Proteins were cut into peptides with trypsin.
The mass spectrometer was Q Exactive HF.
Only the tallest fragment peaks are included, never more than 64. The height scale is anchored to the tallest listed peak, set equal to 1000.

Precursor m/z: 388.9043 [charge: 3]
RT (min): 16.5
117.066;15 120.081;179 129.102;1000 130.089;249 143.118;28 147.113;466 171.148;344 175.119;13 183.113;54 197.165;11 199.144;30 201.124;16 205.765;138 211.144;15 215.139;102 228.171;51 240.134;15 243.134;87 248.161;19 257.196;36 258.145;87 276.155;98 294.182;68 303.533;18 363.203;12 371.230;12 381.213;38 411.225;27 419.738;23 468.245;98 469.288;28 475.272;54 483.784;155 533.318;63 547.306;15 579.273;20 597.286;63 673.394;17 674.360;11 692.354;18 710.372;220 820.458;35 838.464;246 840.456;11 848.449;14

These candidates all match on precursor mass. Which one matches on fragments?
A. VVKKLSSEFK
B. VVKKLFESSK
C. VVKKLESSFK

Answer: C

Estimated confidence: 99%
Ions assigned:
mz,ion
120.08,imm(F)
129.10,y1-H2O
147.11,y1
171.15,a2
199.14,b2
215.14,internal LE-CO
228.17,b4++
243.13,internal LE
257.20,internal KK
294.18,y2
363.20,y3-H2O
371.23,internal KLE
381.21,y3
411.23,y7-NH3++
419.74,y7++
468.25,y4
475.27,y8-NH3++
483.78,y8++
533.32,y9++
579.27,y5-H2O
597.29,y5
692.35,y6-H2O
710.37,y6
820.46,y7-H2O
838.46,y7